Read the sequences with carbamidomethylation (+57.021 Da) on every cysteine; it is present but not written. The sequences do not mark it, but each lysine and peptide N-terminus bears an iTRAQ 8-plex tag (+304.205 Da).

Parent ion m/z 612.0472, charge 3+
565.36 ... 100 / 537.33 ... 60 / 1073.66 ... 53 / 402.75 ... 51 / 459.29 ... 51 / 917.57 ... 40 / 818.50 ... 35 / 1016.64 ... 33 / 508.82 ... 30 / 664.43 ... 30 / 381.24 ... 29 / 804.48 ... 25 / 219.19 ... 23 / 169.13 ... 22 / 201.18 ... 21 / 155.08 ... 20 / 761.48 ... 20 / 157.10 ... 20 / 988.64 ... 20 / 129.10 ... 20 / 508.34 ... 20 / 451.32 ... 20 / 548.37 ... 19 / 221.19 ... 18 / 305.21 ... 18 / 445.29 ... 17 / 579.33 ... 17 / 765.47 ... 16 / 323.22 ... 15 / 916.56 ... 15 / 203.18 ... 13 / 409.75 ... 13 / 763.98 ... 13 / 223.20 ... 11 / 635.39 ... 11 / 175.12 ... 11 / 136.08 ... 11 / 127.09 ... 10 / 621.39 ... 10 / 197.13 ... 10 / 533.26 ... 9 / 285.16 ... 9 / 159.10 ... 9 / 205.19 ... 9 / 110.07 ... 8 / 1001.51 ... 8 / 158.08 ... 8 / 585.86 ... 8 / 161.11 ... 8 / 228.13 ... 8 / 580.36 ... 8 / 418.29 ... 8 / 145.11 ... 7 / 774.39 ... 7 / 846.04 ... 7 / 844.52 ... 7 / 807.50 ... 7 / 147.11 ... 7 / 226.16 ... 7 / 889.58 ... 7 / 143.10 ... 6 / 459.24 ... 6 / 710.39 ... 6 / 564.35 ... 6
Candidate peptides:
1. RLTEIVGPVGGK (prob. 99%)
Mods: only the fixed ones
Elemental formula: C68[13C]14H144N22[15N]2O22
Theoretical neutral mass: 1833.1297 Da
Error: -5.4 ppm
Explained intensity: 66%
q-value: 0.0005
Organism: Phaeodactylum tricornutum
Neutral mass: 1833.120 Da
Residues whose order the peaks leave open: R1-E4
Matched peaks:
* 127.09 = internal GP-CO
* 129.10 = internal VG-CO
* 155.08 = internal GP
* 157.10 = internal VG
* 169.13 = internal PV-CO
* 197.13 = internal PV
* 305.21 = cleaved tag
* 381.24 = y5^2
* 402.75 = b4^2
* 409.75 = y6^2
* 451.32 = y1
* 459.29 = b5^2
* 508.34 = y2
* 508.82 = b6^2
* 537.33 = b7^2
* 565.36 = y3
* 585.86 = b8^2
* 635.39 = b9^2
* 664.43 = y4
* 761.48 = y5
* 804.48 = b4
* 818.50 = y6
* 889.58 = a5
* 917.57 = b5
* 988.64 = a6
* 1016.64 = b6
* 1073.66 = b7

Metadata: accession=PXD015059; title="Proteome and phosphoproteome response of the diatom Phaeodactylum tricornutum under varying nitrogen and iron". The sample comes from Phaeodactylum tricornutum. The diatom Phaeodactylum tricornutum was grown under varying iron levels over a diel cycle, or under short-term nitrogen changes with different nitrogen sources. The proteome and phosphoproteome were profiled with iTRAQ labelling to find phosphorylation changes tied to nutrient status. Sample details: material: cells. enzyme=trypsin. Instrument used: LTQ Orbitrap Velos.